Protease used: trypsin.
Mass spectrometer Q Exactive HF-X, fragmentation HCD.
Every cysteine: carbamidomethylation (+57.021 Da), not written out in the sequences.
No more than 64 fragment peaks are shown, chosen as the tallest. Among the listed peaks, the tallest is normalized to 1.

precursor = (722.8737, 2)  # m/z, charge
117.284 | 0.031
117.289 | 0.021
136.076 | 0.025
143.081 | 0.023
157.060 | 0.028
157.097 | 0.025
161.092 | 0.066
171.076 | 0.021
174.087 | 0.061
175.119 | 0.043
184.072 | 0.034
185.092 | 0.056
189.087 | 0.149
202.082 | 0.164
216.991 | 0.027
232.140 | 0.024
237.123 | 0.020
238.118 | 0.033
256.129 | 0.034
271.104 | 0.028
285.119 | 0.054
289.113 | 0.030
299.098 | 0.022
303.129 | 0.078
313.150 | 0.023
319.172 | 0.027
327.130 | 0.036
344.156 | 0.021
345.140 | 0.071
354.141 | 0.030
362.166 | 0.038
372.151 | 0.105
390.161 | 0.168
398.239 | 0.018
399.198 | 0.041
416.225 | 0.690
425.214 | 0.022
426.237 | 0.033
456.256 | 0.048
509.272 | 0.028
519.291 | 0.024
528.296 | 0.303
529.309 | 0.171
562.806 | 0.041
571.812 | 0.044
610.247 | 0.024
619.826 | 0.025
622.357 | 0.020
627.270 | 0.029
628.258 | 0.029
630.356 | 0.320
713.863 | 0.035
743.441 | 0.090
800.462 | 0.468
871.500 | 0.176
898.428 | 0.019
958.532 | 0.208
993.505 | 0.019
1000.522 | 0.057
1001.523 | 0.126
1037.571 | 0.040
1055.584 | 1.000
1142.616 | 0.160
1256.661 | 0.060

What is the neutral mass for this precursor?
In daltons, 1443.733, from (m/z − 1.00728) × 2.

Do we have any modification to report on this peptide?
No, nothing to report.

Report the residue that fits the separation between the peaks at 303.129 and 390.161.
The interval measures 87.032 and matches serine (S), residue mass 87.032.

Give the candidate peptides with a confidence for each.
TSNSPSAGLTLPSGR
How sure: 99%
Lower-ranked matches: none in contention

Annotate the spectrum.
  175.12 y1
  232.14 y2
  319.17 y3
  416.23 y4
  529.31 y5
  630.36 y6
  743.44 y7
  800.46 y8
  871.50 y9
  958.53 y10
  1055.58 y11
  528.30 y11^2
  1142.62 y12
  571.81 y12^2
  1256.66 y13
  189.09 b2
  303.13 b3
  390.16 b4
  399.20 y4-NH3
  1037.57 y11-H2O
  519.29 y11-H2O^2
  562.81 y12-H2O^2
  619.83 y13-H2O^2
  171.08 b2-H2O
  285.12 b3-H2O
  372.15 b4-H2O
  627.27 b7-H2O
  628.26 b7-NH3
  898.43 b10-H2O
  161.09 a2
  362.17 a4
  713.86 precursor-H2O^2
  157.10 internal SP-CO
  174.09 internal SN-CO
  184.07 internal SN-H2O
  185.09 internal SP
  202.08 internal SN
  238.12 internal PSA-H2O
  256.13 internal PSA
  271.10 internal SNS-H2O
  289.11 internal SNS
  313.15 internal PSAG
  426.24 internal PSAGL

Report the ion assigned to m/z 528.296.
The peak at m/z 528.296 is assigned to y11^2, which represents the last 11 residues (PSAGLTLPSGR), charge 2+.

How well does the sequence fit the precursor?
Compared with the calculated m/z (722.8732), the error amounts to +0.7 ppm.

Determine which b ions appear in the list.
b2, b3 and b4.